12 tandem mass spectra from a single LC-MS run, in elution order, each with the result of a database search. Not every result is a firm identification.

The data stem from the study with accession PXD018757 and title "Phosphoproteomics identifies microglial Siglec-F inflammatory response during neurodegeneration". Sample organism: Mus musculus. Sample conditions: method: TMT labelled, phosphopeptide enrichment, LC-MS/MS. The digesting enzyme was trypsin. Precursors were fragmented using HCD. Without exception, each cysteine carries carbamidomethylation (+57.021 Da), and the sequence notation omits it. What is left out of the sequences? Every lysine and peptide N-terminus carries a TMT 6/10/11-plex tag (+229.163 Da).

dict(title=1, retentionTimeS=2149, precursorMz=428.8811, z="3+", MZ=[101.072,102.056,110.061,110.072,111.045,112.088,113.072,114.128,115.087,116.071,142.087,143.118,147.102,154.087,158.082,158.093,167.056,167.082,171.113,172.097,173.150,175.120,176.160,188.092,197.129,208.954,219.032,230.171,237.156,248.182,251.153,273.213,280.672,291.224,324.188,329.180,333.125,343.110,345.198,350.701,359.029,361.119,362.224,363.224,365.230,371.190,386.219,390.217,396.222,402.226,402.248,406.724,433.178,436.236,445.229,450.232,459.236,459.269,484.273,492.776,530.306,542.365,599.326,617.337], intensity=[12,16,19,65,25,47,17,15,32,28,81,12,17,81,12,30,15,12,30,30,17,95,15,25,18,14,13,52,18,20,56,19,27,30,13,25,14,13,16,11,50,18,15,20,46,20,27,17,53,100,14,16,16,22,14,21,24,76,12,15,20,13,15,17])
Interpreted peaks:
* 175.120 = y(1)
* 402.248 = y(4)
* 459.269 = y(5)
* 530.306 = y(6)
* 617.337 = y(7)
* 345.198 = b(1)
* 251.153 = b(2)++
* 158.093 = y(1)-NH3
* 599.326 = y(7)-H2O
* 484.273 = b(2)-NH3
* 329.180 = b(4)-H3PO4++
* 450.232 = b(8)-H3PO4++
* 396.222 = prec-H3PO4+++
* 112.088 = R-NH3 immonium
* 230.171 = intact tag
Top hit: DRS(ph)SAGGGLR - about even, 60% or DRSS(ph)AGGGLR - less likely, 35%
Same sequence; the site is what is uncertain.
Protein match: Probable proton-coupled zinc antiporter SLC30A3 (Slc30a3, P97441) | Taxon: Mus musculus

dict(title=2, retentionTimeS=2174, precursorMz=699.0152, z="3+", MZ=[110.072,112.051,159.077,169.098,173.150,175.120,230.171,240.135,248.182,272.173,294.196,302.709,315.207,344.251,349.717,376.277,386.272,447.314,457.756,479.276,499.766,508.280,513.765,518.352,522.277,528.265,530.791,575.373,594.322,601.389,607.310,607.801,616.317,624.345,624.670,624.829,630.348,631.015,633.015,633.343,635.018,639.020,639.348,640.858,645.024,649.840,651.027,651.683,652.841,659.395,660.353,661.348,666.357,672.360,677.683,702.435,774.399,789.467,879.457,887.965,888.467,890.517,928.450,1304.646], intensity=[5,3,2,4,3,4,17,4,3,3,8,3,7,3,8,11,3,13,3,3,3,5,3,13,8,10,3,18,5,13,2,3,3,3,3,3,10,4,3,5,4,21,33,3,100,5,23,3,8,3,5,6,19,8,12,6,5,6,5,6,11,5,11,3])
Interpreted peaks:
* 376.277 = y(1)
* 447.314 = y(2)
* 518.352 = y(3)
* 386.272 = b(1)
* 315.207 = b(3)++
* 601.389 = y(4)-CH4SO
* 702.435 = y(5)-CH4SO
* 789.467 = y(6)-CH4SO
* 890.517 = y(7)-CH4SO
* 349.717 = b(4)-H3PO4++
* 457.756 = b(6)-H3PO4++
* 522.277 = b(7)-H3PO4++
* 616.317 = b(9)-H3PO4++
* 666.357 = prec-H3PO4+++
* 677.683 = prec-CH4SO+++
* 230.171 = intact tag
Top hit: RSRS(ph)ESETSTM(ox)AAK - more likely than not, 80% or RSRSES(ph)ETSTM(ox)AAK - less likely, 15%
Same sequence; the site is what is uncertain.
Protein match: Protein ARK2N (Ark2n, Q8BH50) | Taxon: Mus musculus

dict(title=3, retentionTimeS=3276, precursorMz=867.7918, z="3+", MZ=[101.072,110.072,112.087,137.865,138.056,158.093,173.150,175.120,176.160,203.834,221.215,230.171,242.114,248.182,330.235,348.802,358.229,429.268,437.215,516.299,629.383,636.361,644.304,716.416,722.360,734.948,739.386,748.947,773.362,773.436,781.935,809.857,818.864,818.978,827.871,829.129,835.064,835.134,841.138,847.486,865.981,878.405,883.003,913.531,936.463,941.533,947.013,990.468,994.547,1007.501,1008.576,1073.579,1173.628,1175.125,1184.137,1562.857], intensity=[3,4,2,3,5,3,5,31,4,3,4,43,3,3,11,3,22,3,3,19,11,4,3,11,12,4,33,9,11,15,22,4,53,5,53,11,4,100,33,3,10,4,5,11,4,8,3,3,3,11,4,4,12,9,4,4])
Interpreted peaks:
* 175.120 = y(1)
* 739.386 = y(7)
* 358.229 = b(1)
* 429.268 = b(2)
* 516.299 = b(3)
* 629.383 = b(4)
* 716.416 = b(5)
* 773.436 = b(6)
* 941.533 = b(8)
* 748.947 = b(11)++
* 158.093 = y(1)-NH3
* 722.360 = y(7)-NH3
* 936.463 = y(10)-H3PO4
* 1007.501 = y(11)-H3PO4
* 1562.857 = y(14)-H3PO4
* 781.935 = y(14)-H3PO4++
* 865.981 = y(16)-H3PO4++
* 994.547 = y(19)-H3PO4++
* 1073.579 = y(21)-H3PO4++
* 818.978 = b(13)-H3PO4++
* 847.486 = b(14)-H3PO4++
* 883.003 = b(15)-H3PO4++
* 1008.576 = b(18)-H3PO4++
* 330.235 = a(1)
* 913.531 = a(8)
* 835.134 = prec-H3PO4+++
* 242.114 = internal SGP
* 437.215 = internal PPGGQ
* 101.072 = Q immonium
* 112.087 = R-NH3 immonium
* 230.171 = intact tag
Top hit: QASISGPAPTKAS(ph)GAPPGGQQR - almost certain, 99%
Calculated mass: 2600.3478 Da | Precursor error: +2.2 ppm | Protein match: Synapsin-1 (Syn1, O88935) | Taxon: Mus musculus

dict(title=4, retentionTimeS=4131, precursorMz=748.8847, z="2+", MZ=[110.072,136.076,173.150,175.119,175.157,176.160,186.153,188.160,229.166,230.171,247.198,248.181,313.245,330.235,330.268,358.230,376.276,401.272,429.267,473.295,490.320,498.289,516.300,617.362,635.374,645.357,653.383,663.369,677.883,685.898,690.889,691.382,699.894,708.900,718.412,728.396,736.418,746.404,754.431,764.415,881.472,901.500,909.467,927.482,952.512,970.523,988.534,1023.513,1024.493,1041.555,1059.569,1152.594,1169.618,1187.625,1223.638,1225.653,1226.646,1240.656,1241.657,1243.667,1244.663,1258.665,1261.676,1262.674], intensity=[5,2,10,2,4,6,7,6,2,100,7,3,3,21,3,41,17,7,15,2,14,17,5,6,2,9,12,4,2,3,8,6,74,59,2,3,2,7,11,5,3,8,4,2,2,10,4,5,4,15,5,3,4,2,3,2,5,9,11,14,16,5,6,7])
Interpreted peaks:
* 376.276 = y(1)
* 490.320 = y(2)
* 653.383 = y(3)
* 754.431 = y(4)
* 901.500 = y(5)
* 358.230 = b(1)
* 429.267 = b(2)
* 473.295 = y(2)-NH3
* 635.374 = y(3)-H2O
* 736.418 = y(4)-H2O
* 970.523 = y(6)-H3PO4
* 1041.555 = y(7)-H3PO4
* 498.289 = b(3)-H3PO4
* 645.357 = b(4)-H3PO4
* 746.404 = b(5)-H3PO4
* 909.467 = b(6)-H3PO4
* 1023.513 = b(7)-H3PO4
* 330.235 = a(1)
* 401.272 = a(2)
* 699.894 = prec-H3PO4++
* 136.076 = Y immonium
* 230.171 = intact tag
Top hit: QAS(ph)FTYNK - more likely than not, 80% or QASFT(ph)YNK - less likely, 20%
Same sequence; the site is what is uncertain.
Protein match: Sodium channel protein type 1 subunit alpha (Scn1a, A2APX8) | Taxon: Mus musculus

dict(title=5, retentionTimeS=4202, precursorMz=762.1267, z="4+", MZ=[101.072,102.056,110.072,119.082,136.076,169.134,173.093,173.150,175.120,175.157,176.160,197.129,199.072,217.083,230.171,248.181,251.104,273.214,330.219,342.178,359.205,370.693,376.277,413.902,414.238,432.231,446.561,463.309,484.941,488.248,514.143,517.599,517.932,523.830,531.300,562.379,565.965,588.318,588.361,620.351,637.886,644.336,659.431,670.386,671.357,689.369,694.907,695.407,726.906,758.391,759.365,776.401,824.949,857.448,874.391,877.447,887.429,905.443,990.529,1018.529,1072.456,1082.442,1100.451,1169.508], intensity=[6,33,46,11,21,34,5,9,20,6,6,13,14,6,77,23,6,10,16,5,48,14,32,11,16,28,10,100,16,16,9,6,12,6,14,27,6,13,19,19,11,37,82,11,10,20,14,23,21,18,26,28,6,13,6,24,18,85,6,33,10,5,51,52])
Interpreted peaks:
* 376.277 = y(1)
* 463.309 = y(2)
* 562.379 = y(3)
* 659.431 = y(4)
* 330.219 = y(4)++
* 446.561 = b(7)+++
* 517.599 = b(9)+++
* 620.351 = b(7)-H3PO4++
* 726.906 = b(9)-H3PO4++
* 102.056 = E immonium
* 110.072 = H immonium
* 230.171 = intact tag
Top hit: KAVS(ph)M(ox)HEVNMEM(ox)AENDPVSK - about even, 45% or KAVS(ph)M(ox)HEVNM(ox)EMAENDPVSK - about even, 40%
Same sequence; the site is what is uncertain.

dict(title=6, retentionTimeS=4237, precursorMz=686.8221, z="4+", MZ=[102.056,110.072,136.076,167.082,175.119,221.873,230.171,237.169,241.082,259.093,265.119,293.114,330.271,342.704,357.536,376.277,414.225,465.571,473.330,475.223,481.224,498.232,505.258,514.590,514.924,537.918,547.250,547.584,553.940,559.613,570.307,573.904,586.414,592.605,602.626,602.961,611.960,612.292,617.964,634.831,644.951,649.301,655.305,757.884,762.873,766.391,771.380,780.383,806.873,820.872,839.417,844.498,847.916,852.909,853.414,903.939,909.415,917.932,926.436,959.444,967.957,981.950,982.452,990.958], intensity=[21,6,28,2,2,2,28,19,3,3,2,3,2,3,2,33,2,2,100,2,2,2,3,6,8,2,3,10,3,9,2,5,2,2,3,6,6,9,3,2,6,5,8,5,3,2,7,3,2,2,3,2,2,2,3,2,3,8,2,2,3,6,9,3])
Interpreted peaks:
* 376.277 = y(1)
* 473.330 = y(2)
* 237.169 = y(2)++
* 586.414 = y(3)
* 844.498 = y(5)
* 611.960 = y(13)+++
* 981.950 = y(14)++
* 481.224 = b(11)+++
* 342.704 = b(5)-H3PO4++
* 780.383 = b(13)-H3PO4++
* 241.082 = internal EE-H2O
* 259.093 = internal EE
* 102.056 = E immonium
* 136.076 = Y immonium
* 230.171 = intact tag
* 612.292 = y(13)+++ 13C
* 982.452 = y(14)++ 13C
Top hit: GRTAS(ph)ETRSEGSEY(ph)EEIPK - less likely, 35% or GRTAS(ph)ETRS(ph)EGSEYEEIPK - less likely, 10% or GRT(ph)ASETRSEGSEY(ph)EEIPK - less likely, 10% or GRTAS(ph)ETRSEGS(ph)EYEEIPK - less likely, 10%
Same sequence; the site is what is uncertain.

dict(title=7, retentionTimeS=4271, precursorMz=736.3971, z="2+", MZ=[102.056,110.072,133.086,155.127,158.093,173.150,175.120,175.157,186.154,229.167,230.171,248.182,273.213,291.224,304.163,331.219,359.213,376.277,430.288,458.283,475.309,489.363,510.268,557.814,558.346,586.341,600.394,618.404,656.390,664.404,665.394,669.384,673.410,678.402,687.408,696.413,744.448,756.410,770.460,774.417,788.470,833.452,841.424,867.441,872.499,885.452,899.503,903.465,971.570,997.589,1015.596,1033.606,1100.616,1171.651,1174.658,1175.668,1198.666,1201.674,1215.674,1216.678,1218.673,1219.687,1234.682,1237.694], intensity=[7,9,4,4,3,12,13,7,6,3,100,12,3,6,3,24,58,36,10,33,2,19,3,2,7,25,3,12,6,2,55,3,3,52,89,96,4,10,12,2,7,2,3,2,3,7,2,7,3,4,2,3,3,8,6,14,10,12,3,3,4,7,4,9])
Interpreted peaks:
* 376.277 = y(1)
* 489.363 = y(2)
* 618.404 = y(3)
* 359.213 = b(1)
* 458.283 = b(2)
* 586.341 = b(3)
* 600.394 = y(3)-H2O
* 788.470 = y(5)-H3PO4
* 1015.596 = y(7)-H3PO4
* 669.384 = b(4)-H2O
* 756.410 = b(5)-H3PO4
* 885.452 = b(6)-H3PO4
* 331.219 = a(1)
* 430.288 = a(2)
* 558.346 = a(3)
* 687.408 = prec-H3PO4++
* 102.056 = E immonium
* 230.171 = intact tag
Top hit: EVQTS(ph)ELK - more likely than not, 70% or EVQT(ph)SELK - less likely, 25%
Same sequence; the site is what is uncertain.
Protein match: Band 4.1-like protein 2 (Epb41l2, O70318) | Taxon: Mus musculus

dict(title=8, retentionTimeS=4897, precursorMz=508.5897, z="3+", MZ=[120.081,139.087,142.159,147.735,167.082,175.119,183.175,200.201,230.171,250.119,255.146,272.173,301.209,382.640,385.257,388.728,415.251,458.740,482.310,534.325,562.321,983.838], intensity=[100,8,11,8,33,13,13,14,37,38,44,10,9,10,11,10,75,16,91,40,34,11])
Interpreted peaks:
* 175.119 = y(1)
* 272.173 = y(2)
* 385.257 = y(3)
* 482.310 = y(4)
* 301.209 = b(1)
* 415.251 = b(2)
* 562.321 = b(3)
* 255.146 = y(2)-NH3
* 534.325 = a(3)
* 120.081 = F immonium
* 230.171 = intact tag
Top hit: ANFSES(ph)PPLPR - highly likely, 85% or ANFS(ph)ESPPLPR - less likely, 15%
Same sequence; the site is what is uncertain.
Calculated mass: 1522.7384 Da | Precursor error: +5.8 ppm | Protein match: Proline rich 36 (Prr36, E9PV26) | Taxon: Mus musculus

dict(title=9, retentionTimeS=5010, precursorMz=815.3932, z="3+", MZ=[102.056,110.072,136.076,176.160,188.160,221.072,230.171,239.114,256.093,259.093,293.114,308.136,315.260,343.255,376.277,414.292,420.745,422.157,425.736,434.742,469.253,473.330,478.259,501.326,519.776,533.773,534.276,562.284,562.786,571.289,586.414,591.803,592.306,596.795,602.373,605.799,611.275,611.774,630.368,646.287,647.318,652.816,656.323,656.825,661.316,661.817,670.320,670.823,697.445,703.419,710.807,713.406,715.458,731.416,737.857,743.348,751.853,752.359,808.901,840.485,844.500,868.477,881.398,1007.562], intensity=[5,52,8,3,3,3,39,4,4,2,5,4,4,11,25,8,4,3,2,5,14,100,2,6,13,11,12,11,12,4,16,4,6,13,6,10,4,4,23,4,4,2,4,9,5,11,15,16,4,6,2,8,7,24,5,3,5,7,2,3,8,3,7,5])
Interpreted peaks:
* 376.277 = y(1)
* 473.330 = y(2)
* 586.414 = y(3)
* 715.458 = y(4)
* 844.500 = y(5)
* 1007.562 = y(6)
* 343.255 = b(1)
* 414.292 = b(2)
* 501.326 = b(3)
* 630.368 = b(4)
* 731.416 = b(5)
* 868.477 = b(6)
* 434.742 = b(6)++
* 611.275 = b(9)++
* 697.445 = y(4)-H2O
* 713.406 = b(5)-H2O
* 425.736 = b(6)-H2O++
* 469.253 = b(7)-H3PO4++
* 533.773 = b(8)-H3PO4++
* 562.284 = b(9)-H3PO4++
* 605.799 = b(10)-H3PO4++
* 670.320 = b(11)-H3PO4++
* 751.853 = b(12)-H3PO4++
* 315.260 = a(1)
* 602.373 = a(4)
* 703.419 = a(5)
* 840.485 = a(6)
* 239.114 = internal TH
* 259.093 = internal EE
* 293.114 = internal EY
* 422.157 = internal EYE
* 102.056 = E immonium
* 110.072 = H immonium
* 136.076 = Y immonium
* 230.171 = intact tag
* 534.276 = b(8)-H3PO4++ 13C
* 562.786 = b(9)-H3PO4++ 13C
* 611.774 = b(9)++ 13C
* 670.823 = b(11)-H3PO4++ 13C
* 752.359 = b(12)-H3PO4++ 13C
Top hit: IASETHS(ph)EGSEYEELPK - almost certain, 98%
Calculated mass: 2443.1562 Da | Precursor error: +0.7 ppm | Protein match: Proline-rich coiled-coil 2B (Prrc2b, F8WHT3) | Taxon: Mus musculus

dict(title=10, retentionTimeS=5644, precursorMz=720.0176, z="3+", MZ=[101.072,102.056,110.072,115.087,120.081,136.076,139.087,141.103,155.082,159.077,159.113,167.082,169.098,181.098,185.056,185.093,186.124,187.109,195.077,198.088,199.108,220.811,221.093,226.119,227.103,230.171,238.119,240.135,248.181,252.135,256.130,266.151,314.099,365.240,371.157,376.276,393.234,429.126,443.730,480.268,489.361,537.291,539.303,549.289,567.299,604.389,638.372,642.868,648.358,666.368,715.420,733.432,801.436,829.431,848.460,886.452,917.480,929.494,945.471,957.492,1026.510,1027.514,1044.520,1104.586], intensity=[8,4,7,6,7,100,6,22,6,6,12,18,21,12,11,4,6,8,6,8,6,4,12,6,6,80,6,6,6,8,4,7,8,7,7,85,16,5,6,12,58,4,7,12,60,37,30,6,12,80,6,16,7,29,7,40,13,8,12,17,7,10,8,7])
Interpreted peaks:
* 376.276 = y(1)
* 489.361 = y(2)
* 604.389 = y(3)
* 733.432 = y(4)
* 848.460 = y(5)
* 393.234 = b(1)
* 480.268 = b(2)
* 567.299 = b(3)
* 666.368 = b(4)
* 829.431 = b(5)
* 886.452 = b(6)
* 957.492 = b(7)
* 1044.520 = b(8)
* 715.420 = y(4)-H2O
* 917.480 = y(6)-H3PO4
* 549.289 = b(3)-H2O
* 648.358 = b(4)-H2O
* 1026.510 = b(8)-H2O
* 365.240 = a(1)
* 539.303 = a(3)
* 638.372 = a(4)
* 801.436 = a(5)
* 929.494 = a(7)
* 159.077 = internal AS
* 159.113 = internal SV-CO
* 169.098 = internal SV-H2O
* 187.109 = internal SV
* 221.093 = internal YG
* 102.056 = E immonium
* 136.076 = Y immonium
* 230.171 = intact tag
Top hit: YSSVYGASVS(ph)DEDLK - almost certain, 98%
Calculated mass: 2157.0284 Da | Precursor error: +1.2 ppm | Protein match: MICOS complex subunit Mic19 (Chchd3, Q9CRB9) | Taxon: Mus musculus

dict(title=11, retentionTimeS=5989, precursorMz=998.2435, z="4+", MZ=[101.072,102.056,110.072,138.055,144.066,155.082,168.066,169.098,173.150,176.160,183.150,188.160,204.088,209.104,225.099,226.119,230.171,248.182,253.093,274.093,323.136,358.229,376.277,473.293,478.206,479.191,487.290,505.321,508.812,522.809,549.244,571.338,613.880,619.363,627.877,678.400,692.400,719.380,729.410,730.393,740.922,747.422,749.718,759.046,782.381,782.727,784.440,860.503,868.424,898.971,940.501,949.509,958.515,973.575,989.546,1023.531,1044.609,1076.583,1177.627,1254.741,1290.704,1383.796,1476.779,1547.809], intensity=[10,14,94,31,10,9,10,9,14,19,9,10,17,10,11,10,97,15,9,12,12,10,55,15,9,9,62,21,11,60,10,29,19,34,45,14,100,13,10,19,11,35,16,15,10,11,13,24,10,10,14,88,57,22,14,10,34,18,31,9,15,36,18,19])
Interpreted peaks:
* 376.277 = y(1)
* 505.321 = y(2)
* 619.363 = y(3)
* 747.422 = y(4)
* 860.503 = y(5)
* 989.546 = y(6)
* 1076.583 = y(7)
* 1177.627 = y(8)
* 1290.704 = y(9)
* 1476.779 = y(11)
* 1547.809 = y(12)
* 358.229 = b(1)
* 973.575 = b(4)
* 487.290 = b(4)++
* 1044.609 = b(5)
* 522.809 = b(5)++
* 571.338 = b(6)++
* 1254.741 = b(7)
* 627.877 = b(7)++
* 1383.796 = b(8)
* 692.400 = b(8)++
* 740.922 = b(9)++
* 784.440 = b(10)++
* 729.410 = y(4)-H2O
* 730.393 = y(4)-NH3
* 898.971 = b(12)-H3PO4++
* 155.082 = internal PG
* 169.098 = internal AP
* 209.104 = internal HA
* 225.099 = internal DH-CO
* 226.119 = internal PGA
* 253.093 = internal DH
* 478.206 = internal PGADH
* 549.244 = internal PGADHA
* 101.072 = Q immonium
* 102.056 = E immonium
* 110.072 = H immonium
* 230.171 = intact tag
Top hit: QKEEAPLEPSCS(ph)PGADHAAGEITSEIQNEK - highly likely, 95%
Calculated mass: 3988.9334 Da | Precursor error: +2.9 ppm | Protein match: CapZ-interacting protein (Rcsd1, Q3UZA1) | Taxon: Mus musculus

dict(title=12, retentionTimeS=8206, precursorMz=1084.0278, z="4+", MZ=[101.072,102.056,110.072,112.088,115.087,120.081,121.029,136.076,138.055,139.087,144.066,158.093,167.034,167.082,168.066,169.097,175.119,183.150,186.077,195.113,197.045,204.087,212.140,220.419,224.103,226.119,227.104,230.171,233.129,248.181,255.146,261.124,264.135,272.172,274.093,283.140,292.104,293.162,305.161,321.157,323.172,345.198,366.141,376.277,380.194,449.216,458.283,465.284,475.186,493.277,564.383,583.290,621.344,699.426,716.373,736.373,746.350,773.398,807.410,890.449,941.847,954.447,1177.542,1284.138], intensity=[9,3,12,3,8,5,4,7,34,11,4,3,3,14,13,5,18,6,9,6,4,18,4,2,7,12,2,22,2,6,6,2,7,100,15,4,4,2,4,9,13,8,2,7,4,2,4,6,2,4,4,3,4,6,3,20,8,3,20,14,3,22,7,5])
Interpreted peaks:
* 175.119 = y(1)
* 272.172 = y(2)
* 746.350 = y(6)
* 345.198 = b(1)
* 458.283 = b(2)
* 621.344 = b(3)
* 736.373 = b(4)
* 807.410 = b(5)
* 954.447 = b(6)
* 158.093 = y(1)-NH3
* 255.146 = y(2)-NH3
* 890.449 = b(6)-CH4SO
* 1177.542 = b(9)-H3PO4
* 195.113 = internal PP
* 226.119 = internal PQ
* 233.129 = internal PY-CO
* 261.124 = internal PY
* 283.140 = internal PQG
* 323.172 = internal PPQ
* 380.194 = internal PPQG
* 475.186 = internal PFDD
* 493.277 = internal PPQGL
* 583.290 = internal PPQPY
* 101.072 = Q immonium
* 110.072 = H immonium
* 112.088 = R-NH3 immonium
* 120.081 = F immonium
* 136.076 = Y immonium
* 230.171 = intact tag
Top hit: DLYDAM(ox)PGS(ph)PPQGLPPQPYPIATHGGSIQYIPFDDPR - about even, 45% or DLYDAM(ox)PGSPPQGLPPQPYPIATHGGSIQY(ph)IPFDDPR - less likely, 15% or DLYDAM(ox)PGSPPQGLPPQPYPIATHGGS(ph)IQYIPFDDPR - less likely, 10% or DLYDAM(ox)PGSPPQGLPPQPY(ph)PIATHGGSIQYIPFDDPR - less likely, 10%
Same sequence; the site is what is uncertain.
Protein match: Junctional cadherin 5-associated protein (Jcad, Q5DTX6) | Taxon: Mus musculus